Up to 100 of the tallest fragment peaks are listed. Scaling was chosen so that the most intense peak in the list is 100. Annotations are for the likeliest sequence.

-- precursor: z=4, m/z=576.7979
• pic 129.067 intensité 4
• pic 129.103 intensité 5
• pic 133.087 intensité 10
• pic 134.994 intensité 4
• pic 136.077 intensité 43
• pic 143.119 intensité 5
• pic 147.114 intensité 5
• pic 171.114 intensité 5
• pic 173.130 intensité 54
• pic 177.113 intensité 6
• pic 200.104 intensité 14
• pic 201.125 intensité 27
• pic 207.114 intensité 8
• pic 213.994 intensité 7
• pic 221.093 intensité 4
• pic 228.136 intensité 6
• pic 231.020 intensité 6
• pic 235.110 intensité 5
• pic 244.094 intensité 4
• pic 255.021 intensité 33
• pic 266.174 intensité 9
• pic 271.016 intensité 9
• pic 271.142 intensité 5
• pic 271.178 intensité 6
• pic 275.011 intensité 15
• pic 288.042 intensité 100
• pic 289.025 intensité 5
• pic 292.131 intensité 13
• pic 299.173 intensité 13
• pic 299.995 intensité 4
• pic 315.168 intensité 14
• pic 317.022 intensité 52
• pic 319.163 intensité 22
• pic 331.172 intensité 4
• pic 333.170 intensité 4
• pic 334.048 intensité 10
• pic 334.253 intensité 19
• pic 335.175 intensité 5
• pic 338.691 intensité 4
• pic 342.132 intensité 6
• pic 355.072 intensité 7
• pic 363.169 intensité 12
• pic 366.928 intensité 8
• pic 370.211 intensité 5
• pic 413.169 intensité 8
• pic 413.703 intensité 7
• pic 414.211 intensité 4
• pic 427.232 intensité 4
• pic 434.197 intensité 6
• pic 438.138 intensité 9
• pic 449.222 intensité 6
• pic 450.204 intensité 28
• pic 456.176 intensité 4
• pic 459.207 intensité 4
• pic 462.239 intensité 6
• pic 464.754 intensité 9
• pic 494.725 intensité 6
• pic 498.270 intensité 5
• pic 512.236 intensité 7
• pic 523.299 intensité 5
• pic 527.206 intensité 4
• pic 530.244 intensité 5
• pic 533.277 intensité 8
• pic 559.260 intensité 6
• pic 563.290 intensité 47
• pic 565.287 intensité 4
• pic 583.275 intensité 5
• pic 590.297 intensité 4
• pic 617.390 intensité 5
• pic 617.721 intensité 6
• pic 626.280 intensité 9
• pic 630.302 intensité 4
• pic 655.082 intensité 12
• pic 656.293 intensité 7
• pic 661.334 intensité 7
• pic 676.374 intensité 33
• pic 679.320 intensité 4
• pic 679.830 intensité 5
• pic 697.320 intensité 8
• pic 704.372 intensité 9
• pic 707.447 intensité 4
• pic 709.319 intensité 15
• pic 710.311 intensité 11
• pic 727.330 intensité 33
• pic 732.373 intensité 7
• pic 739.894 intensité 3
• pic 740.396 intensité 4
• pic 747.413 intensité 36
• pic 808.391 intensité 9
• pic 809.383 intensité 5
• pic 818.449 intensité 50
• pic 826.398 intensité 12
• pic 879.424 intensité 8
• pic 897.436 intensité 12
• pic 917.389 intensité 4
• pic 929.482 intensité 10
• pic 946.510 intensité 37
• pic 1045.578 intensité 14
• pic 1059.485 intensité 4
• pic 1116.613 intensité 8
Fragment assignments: 147.114 = y1, 319.163 = y3, 450.204 = y4, 563.290 = y5, 676.374 = y6, 338.691 = y6(2+), 747.413 = y7, 818.449 = y8, 946.510 = y9, 1045.578 = y10, 1116.613 = y11, 704.372 = y14(2+), 739.894 = y15(2+), 201.125 = b2, 315.168 = b3, 656.293 = b6, 727.330 = b7, 826.398 = b8, 897.436 = b9, 129.103 = y1-H2O, 929.482 = y9-NH3, 464.754 = y9-H2O(2+), 709.319 = b7-H2O, 808.391 = b8-H2O, 879.424 = b9-H2O, 173.130 = a2, 129.067 = int(GA), 143.119 = int(AV-CO), 171.114 = int(AV), 200.104 = int(QA), 207.114 = int(AY-CO), 221.093 = int(YG), 228.136 = int(IN), 235.110 = int(AY), 271.142 = int(QAA), 292.131 = int(AYG), 299.173 = int(AVQ), 342.132 = int(PDE), 363.169 = int(AYGA), 370.211 = int(AAVQ), 413.169 = int(PDEA), 456.176 = int(NPDE), 512.236 = int(PDEAV), 583.275 = int(PDEAVA), 136.077 = imm. Y, 740.396 = y15(2+) isotope
Interpretation: SINPDEAVAYGAAVQAAILMGDK
How sure: 0.99
Monoisotopic mass: 2303.1467 Da
Precursor mass error: +6.8 ppm
Share of listed intensity explained: 57%
Bonds covered: 16 of 22
Order not shown by the fragments: S1-I2, P4-E6, Y10-A12, G21-D22

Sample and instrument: The sample comes from Homo sapiens. Digestion protease: trypsin. The spectra were recorded with HCD fragmentation.